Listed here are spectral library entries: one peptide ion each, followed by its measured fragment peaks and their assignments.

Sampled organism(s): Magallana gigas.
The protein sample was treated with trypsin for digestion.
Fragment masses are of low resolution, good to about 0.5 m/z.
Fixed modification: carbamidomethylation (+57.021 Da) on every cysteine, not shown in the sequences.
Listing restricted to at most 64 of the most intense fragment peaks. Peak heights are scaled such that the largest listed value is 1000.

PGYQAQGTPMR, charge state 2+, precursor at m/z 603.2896
291.20 65
292.26 51
316.21 81
318.22 103 b3
340.23 59
358.28 87
403.26 429 y3
404.28 87 y3 isotope
434.34 56
446.20 173 b4
471.20 120
479.60 99
488.13 429
488.89 233
504.28 91 y4
505.26 113
506.23 59
510.32 77
517.33 157 b5
526.43 66 y9++
537.44 52
545.62 178
546.43 89
554.38 65
559.23 76
561.24 436 y5
562.35 111 y5 isotope
572.29 60
581.29 103
584.49 94
585.46 231
586.25 83
593.55 468
594.47 1000 prec-H2O++
595.40 136
618.37 66
619.48 82
634.33 91
645.26 153 b6
665.48 50
666.31 54
672.27 50 y6-NH3
689.32 303 y6
690.36 97 y6 isotope
735.33 308
736.31 83
746.56 61
747.51 57
760.37 457 y7
761.35 148 y7 isotope
785.26 114 b8-H2O
786.40 97
803.30 77 b8
848.42 208
872.43 367
873.41 186
888.42 178 y8
889.41 69 y8 isotope
913.46 55
976.47 53
1019.45 73
1051.43 56 y9
1108.45 83 y10
1109.43 65 y10 isotope
Assignment confidence: firm, 99%